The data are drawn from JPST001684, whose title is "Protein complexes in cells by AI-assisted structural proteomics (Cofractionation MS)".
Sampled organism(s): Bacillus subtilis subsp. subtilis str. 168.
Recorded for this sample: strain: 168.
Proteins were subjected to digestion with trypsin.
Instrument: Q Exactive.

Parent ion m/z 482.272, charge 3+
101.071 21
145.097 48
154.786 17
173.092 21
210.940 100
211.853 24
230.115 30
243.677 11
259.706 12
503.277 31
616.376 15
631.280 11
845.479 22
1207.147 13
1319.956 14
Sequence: TAGASVLTQLVQEK
Reliability: probable, 90%
Lower-ranked matches: none close
PTMs: none
Monoisotopic mass: 1443.7933 Da
Explained intensity: 48%
Bond coverage: 5 of 13
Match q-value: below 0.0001
Protein: Foldase protein PrsA (prsA, P24327)
Location: 48-61
Measured neutral mass: 1443.794 Da
Order not shown by the fragments: T1-A2, A4-L7, T8-Q9, V11-K14
Fragment ions:
a2: 145.097
y4: 503.277
b3: 230.115
y7: 845.479
immonium Q: 101.071
b2: 173.092
y5: 616.376